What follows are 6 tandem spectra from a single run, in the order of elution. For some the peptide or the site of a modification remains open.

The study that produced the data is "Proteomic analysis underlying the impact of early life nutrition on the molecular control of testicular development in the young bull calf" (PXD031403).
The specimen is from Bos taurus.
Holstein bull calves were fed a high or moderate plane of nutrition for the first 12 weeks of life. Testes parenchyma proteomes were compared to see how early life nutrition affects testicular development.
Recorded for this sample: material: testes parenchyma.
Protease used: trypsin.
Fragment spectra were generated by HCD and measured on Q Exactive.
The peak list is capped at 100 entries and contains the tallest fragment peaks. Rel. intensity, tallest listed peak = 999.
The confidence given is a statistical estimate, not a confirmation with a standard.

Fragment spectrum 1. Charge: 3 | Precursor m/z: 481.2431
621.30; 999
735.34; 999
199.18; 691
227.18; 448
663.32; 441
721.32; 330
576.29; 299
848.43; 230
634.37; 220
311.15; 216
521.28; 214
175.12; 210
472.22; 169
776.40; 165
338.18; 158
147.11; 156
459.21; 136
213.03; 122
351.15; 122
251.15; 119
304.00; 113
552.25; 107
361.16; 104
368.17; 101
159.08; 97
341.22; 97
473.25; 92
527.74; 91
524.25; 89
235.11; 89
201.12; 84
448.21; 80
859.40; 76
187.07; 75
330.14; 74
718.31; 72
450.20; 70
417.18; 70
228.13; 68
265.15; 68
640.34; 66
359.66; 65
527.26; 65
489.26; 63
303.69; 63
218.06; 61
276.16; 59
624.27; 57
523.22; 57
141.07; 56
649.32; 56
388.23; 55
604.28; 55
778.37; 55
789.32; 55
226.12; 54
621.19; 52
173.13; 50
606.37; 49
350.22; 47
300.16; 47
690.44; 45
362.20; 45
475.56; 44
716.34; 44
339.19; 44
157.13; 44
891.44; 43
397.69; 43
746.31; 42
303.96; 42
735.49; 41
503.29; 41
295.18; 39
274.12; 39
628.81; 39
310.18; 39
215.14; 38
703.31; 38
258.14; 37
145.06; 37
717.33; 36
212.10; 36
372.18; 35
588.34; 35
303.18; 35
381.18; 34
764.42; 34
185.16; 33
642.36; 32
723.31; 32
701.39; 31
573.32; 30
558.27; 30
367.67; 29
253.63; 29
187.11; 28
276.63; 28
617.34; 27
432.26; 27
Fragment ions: 147.11 y1 +K, 523.22 y4 +C(cam)TN(deam), 624.27 y5 +T, 721.32 y6 +P, 361.16 y6 2+, 251.15 b2 +LH, 350.22 b3 +V, 521.28 b5 +GN, 634.37 b6 +I, 703.31 y6-H2O, 617.34 b6-NH3, 606.37 a6, 475.56 precursor-NH3 3+
Proposed sequence: LHVGNISPTC(cam)TN(deam)K
Certainty: probable, 85%
Share of listed intensity explained: 14%
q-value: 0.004
Neutral mass: 1440.707 Da

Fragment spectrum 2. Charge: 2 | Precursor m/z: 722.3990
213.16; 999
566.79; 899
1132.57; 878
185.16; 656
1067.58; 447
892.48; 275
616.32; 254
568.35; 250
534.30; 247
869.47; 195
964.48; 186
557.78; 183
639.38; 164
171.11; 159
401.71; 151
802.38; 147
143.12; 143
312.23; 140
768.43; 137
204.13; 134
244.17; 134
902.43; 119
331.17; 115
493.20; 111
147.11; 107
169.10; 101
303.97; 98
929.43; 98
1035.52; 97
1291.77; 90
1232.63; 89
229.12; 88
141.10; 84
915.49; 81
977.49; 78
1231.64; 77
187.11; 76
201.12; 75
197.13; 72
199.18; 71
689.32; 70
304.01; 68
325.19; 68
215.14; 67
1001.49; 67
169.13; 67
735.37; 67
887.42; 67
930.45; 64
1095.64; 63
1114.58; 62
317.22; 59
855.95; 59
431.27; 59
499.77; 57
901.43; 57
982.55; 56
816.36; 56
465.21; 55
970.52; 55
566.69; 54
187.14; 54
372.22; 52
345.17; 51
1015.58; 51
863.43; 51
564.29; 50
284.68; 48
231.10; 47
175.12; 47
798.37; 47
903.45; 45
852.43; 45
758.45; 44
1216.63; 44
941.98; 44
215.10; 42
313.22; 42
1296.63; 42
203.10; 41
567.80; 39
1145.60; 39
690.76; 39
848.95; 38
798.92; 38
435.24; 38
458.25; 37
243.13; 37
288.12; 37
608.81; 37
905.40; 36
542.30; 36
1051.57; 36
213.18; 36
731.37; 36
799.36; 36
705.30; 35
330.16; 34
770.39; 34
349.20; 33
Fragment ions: 147.11 y1 +K, 204.13 y2 +G, 317.22 y3 +I, 863.43 y8, 964.48 y9 +T, 1035.52 y10 +A, 1132.57 y11 +P, 566.79 y11 2+, 1231.64 y12 +V, 616.32 y12 2+, 213.16 b2 +LV, 312.23 b3 +V, 187.11 y2-NH3, 557.78 y11-H2O 2+, 852.43 b8-H2O, 185.16 a2, 141.10 internal PA-CO, 143.12 internal IG-CO, 169.10 internal PA, 169.13 internal VP-CO, 171.11 internal IG, 197.13 internal VP, 201.12 internal SL, 203.10 internal TQ(deam)-CO, 231.10 internal TQ(deam), 1232.63 y12 iso1
Proposed sequence: LVVPATQ(deam)C(cam)GSLIGK
Certainty: uncertain, 55%
Neutral mass: 1442.783 Da

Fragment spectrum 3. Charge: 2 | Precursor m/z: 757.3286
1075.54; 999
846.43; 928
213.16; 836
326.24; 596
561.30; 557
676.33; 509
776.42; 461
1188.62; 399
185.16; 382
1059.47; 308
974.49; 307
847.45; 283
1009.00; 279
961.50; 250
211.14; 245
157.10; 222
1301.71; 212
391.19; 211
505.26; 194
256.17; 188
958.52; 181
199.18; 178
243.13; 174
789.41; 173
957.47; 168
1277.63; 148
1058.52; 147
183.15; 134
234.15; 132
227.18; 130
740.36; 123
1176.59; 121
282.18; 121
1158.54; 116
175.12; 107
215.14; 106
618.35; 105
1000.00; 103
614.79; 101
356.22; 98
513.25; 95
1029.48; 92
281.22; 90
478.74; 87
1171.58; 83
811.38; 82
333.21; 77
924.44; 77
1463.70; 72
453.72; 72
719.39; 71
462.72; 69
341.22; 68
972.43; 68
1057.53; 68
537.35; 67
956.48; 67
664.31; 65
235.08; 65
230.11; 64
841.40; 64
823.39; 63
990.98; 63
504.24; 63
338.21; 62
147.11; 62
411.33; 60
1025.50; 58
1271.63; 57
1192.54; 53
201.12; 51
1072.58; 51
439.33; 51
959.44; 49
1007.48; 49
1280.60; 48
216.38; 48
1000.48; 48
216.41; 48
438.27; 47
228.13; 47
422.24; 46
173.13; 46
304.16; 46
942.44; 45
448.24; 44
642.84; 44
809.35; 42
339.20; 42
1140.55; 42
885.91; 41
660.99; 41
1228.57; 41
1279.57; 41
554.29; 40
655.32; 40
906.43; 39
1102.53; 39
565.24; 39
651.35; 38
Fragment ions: 175.12 y1 +R, 565.24 y4 +Q(deam)TC(cam), 664.31 y5 +V, 811.38 y6 +F, 1029.48 y8 +AF, 1192.54 y9 +Y, 1279.57 y10 +S, 235.08 b2 +M(ox)S
Proposed sequence: M(ox)SSYAFFVQ(deam)TC(cam)R
Certainty: uncertain, 40%
Neutral mass: 1512.643 Da

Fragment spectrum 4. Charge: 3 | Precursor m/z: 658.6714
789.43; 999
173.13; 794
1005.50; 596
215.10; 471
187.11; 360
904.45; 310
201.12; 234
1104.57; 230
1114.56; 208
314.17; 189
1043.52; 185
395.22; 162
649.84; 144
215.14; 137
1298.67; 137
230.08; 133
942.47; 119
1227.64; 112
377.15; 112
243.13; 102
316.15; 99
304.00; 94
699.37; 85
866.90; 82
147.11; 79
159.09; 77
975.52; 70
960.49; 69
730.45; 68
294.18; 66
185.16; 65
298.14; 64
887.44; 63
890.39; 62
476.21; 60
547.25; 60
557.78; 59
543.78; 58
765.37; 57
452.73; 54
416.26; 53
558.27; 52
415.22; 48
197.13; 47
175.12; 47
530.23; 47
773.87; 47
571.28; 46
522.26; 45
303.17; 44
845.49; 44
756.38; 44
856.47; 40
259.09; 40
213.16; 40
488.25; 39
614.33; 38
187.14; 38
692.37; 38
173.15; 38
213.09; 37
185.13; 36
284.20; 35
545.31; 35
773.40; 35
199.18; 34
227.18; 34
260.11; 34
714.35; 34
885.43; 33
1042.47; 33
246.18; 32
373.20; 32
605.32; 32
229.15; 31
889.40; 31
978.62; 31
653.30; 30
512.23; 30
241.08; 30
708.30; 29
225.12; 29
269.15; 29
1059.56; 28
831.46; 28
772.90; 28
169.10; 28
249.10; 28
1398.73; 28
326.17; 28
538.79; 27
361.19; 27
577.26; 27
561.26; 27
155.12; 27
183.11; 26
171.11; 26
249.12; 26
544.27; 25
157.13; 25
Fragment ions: 147.11 y1 +K, 571.28 y5, 942.47 y8 +GEK(cam), 1043.52 y9 +T, 522.26 y9 2+, 1114.56 y10 +A, 557.78 y10 2+, 1227.64 y11 +L, 614.33 y11 2+, 1298.67 y12 +A, 649.84 y12 2+, 699.37 y13 2+ +V, 772.90 y14 2+ +F, 887.44 y16 2+ +DN, 201.12 b2 +TV, 316.15 b3 +D, 577.26 b5 +NF, 249.12 y4-NH3 2+, 605.32 y11-H2O 2+, 183.11 b2-H2O, 298.14 b3-H2O, 173.13 a2, 284.20 internal VAL, 361.19 internal NFV, 377.15 internal DNF, 476.21 internal VDNF, 773.40 y14 2+ iso1
Proposed sequence: TVDNFVALATGEK(cam)GFGYK
Certainty: favoured, 70%
Neutral mass: 1972.992 Da

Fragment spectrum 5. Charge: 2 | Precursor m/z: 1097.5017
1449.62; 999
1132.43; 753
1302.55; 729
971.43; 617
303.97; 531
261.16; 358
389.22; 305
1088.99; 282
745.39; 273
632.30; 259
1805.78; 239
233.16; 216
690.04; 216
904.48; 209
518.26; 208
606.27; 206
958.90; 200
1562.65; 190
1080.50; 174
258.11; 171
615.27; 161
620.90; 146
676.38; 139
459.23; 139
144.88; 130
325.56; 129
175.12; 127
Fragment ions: nothing assigned
Proposed sequence: no reliable match
Neutral mass: 2192.989 Da

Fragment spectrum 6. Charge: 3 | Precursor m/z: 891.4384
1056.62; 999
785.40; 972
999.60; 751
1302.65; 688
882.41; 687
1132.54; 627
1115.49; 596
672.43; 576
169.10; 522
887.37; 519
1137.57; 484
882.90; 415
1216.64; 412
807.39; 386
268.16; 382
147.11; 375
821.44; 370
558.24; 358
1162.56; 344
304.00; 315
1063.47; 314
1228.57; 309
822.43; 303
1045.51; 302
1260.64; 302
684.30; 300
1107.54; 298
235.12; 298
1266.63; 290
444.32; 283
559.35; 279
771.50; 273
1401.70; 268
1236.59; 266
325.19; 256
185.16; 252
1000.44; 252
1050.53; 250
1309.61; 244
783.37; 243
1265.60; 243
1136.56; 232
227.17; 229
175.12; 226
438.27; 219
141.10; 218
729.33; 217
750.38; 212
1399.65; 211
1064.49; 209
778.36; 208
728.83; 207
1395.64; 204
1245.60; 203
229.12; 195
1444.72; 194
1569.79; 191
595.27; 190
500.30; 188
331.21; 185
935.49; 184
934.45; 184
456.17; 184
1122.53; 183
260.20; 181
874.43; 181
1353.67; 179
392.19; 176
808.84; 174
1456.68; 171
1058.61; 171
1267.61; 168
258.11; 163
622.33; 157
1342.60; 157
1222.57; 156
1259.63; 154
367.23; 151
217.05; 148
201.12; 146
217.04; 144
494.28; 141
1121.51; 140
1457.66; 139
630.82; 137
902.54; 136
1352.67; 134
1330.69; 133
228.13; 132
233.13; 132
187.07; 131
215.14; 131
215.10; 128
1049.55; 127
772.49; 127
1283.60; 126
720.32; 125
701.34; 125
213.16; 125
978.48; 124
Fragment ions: 147.11 y1 +K, 260.20 y2 +I, 444.32 y4 +AL, 559.35 y5 +D, 672.43 y6 +L, 771.50 y7 +V, 902.54 y8 +M, 999.60 y9 +P, 500.30 y9 2+, 1056.62 y10 +G, 1216.64 y11 +C(cam), 1330.69 y12 +N, 1444.72 y13 +N, 235.12 b2 +PH, 595.27 b5 +MQT, 887.37 b7 +YE, 1000.44 b8 +I, 1115.49 b9 +D, 558.24 b9 2+, 1228.57 b10 +L, 1342.60 b11 +N, 1456.68 b12 +N, 728.83 b12 2+, 808.84 b13 2+ +C(cam), 720.32 b12-NH3 2+, 729.33 b12 2+ iso1
Proposed sequence: PHMQTYEIDLNNC(cam)GPMVLDALIK
Certainty: secure, 99%
Share of listed intensity explained: 31%
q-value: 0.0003
Neutral mass: 2671.293 Da